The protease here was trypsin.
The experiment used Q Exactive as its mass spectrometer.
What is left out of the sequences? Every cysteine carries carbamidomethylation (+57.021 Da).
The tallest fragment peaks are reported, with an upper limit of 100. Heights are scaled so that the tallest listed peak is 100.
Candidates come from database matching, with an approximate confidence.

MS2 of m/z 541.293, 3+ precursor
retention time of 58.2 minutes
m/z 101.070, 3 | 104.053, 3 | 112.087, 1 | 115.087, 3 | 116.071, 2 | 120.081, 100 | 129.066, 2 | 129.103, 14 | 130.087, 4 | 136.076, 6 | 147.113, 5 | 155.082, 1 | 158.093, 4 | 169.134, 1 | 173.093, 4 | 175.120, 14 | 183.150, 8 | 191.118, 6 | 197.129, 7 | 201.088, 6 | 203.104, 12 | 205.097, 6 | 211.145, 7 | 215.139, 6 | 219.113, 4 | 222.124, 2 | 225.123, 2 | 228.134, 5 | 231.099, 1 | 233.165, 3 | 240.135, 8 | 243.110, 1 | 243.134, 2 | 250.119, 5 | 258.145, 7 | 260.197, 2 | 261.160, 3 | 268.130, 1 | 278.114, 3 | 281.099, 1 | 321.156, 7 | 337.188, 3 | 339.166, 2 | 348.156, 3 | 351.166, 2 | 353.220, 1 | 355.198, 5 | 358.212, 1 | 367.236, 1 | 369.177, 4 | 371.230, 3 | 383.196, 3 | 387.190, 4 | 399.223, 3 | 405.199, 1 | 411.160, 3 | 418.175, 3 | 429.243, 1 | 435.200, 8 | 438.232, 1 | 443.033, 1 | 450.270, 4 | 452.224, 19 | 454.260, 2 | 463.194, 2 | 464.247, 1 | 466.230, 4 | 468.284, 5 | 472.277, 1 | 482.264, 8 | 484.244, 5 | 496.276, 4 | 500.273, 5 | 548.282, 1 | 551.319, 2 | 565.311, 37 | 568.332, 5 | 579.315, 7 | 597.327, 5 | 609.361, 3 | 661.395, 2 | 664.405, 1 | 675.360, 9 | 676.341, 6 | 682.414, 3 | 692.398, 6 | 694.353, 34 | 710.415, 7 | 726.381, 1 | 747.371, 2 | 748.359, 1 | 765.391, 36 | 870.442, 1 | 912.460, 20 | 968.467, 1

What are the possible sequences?
#1 EKELPLFAEINYR (very high)

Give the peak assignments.
- 175.120: y1
- 452.224: y3
- 565.311: y4
- 694.353: y5
- 765.391: y6
- 383.196: y6 2+
- 912.460: y7
- 258.145: b2
- 387.190: b3
- 500.273: b4
- 597.327: b5
- 710.415: b6
- 429.243: b7 2+
- 158.093: y1-NH3
- 321.156: y2-NH3
- 435.200: y3-NH3
- 548.282: y4-NH3
- 676.341: y5-H2O
- 339.166: y5-NH3 2+
- 748.359: y6-NH3
- 240.135: b2-H2O
- 369.177: b3-H2O
- 482.264: b4-H2O
- 579.315: b5-H2O
- 692.398: b6-H2O
- 472.277: a4
- 682.414: a6
- 173.093: int AE-CO
- 183.150: int LP-CO
- 191.118: int FA-CO
- 201.088: int AE
- 211.145: int LP
- 215.139: int EL-CO
- 219.113: int FA
- 225.123: int EL-H2O
- 228.134: int IN
- 233.165: int LF-CO
- 243.134: int EL
- 250.119: int NY-CO
- 261.160: int LF
- 278.114: int NY
- 348.156: int FAE
- 353.220: int KEL-H2O
- 358.212: int PLF
- 371.230: int KEL
- 468.284: int KELP
- 112.087: imm. R-NH3
- 120.081: imm. F
- 136.076: imm. Y

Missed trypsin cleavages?
1 missed: after K2.

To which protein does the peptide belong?
DUF1957 domain-containing protein (FUT82_06130, A0A0B7GR54, Treponema phagedenis), residues 507 to 519.